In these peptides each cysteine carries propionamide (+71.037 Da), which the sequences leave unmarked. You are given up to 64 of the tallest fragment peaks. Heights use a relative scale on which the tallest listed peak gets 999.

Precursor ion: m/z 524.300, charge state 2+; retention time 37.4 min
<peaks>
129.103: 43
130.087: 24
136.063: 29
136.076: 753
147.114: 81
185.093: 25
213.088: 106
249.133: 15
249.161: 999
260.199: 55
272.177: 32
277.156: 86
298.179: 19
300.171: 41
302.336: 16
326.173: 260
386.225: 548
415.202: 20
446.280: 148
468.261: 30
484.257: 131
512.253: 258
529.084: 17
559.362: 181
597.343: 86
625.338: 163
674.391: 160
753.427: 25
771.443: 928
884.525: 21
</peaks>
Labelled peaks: y1-H2O 129.10, y1-NH3 130.09, imm Y 136.08, y1 147.11, int. PD-CO 185.09, int. PD 213.09, a2 249.16, y2 260.20, int. IW-CO 272.18, b2 277.16, int. IW 300.17, int. IPD 326.17, y6^2 386.23, int. DIW 415.20, y3 446.28, int. PDIW 512.25, y4 559.36, int. PDIWL 625.34, y5 674.39, y6-H2O 753.43, y6 771.44, y7 884.53
Likeliest peptide: YIPDIWLK, 0.99
Formula: C53H78N10O12 | Calculated mass: 1046.5801 Da | Bond coverage: 7 of 7 | From protein: Probable membrane transporter protein (SAMN02745219_00146, A0A1M6AHI6) | Residues whose order the peaks leave open: none

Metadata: Derived from Desulfofundulus sp. TPOSR. Experimental condition: strain: TPOSR (DSM 110707); genome: GCF_011393055.1; material: cells; treatment: lactate (20 mM) as electron donor; time: mid-exponential phase. The sample was digested using trypsin. MS2 spectra: HCD, acquired on Orbitrap Exploris 480.